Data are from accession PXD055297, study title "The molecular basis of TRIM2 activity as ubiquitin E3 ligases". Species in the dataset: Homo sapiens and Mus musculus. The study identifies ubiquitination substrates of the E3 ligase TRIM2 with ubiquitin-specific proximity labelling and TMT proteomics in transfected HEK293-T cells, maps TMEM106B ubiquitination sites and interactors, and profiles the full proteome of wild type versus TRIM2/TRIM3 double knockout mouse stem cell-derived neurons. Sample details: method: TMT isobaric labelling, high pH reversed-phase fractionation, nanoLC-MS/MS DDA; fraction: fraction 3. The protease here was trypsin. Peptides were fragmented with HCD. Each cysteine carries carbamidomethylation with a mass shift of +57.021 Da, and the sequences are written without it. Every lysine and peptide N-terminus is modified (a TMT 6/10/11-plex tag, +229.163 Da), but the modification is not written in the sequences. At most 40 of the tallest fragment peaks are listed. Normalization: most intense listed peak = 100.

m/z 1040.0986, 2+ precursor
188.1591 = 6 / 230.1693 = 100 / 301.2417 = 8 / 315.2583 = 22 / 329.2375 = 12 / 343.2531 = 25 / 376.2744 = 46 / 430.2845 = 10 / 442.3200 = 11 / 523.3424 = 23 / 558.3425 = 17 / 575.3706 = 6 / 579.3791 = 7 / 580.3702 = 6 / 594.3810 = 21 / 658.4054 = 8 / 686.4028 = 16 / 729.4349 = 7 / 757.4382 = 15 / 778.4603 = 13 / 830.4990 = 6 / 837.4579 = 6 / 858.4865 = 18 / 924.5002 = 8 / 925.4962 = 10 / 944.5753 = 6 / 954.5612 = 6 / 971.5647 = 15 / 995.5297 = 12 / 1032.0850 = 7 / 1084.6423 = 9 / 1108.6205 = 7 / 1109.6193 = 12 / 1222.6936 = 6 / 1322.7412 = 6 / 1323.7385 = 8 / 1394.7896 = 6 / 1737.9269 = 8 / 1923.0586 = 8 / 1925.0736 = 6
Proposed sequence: ISQQATLLASNEAFK
Confidence: 0.99
PTMs: only the fixed ones | Precursor mass error: +2.4 ppm | Bond coverage: 13 of 14 | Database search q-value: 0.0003 | Observed mass: 2078.183 Da | Peptide ends: one end was not made by the enzyme | Residues the ladder does not order: N11-E12
Assignments: {"intact tag": 230.1693, "a1": 315.2583, "b1": 343.2531, "y1": 376.2744, "b2": 430.2845, "y2": 523.3424, "b3": 558.3425, "y3": 594.3810, "a4": 658.4054, "b4": 686.4028, "b5": 757.4382, "y5": 837.4579, "b6": 858.4865, "y6": 924.5002, "b7": 971.5647, "y7": 995.5297, "b8": 1084.6423, "y8": 1108.6205, "y10": 1322.7412, "y10 13C": 1323.7385}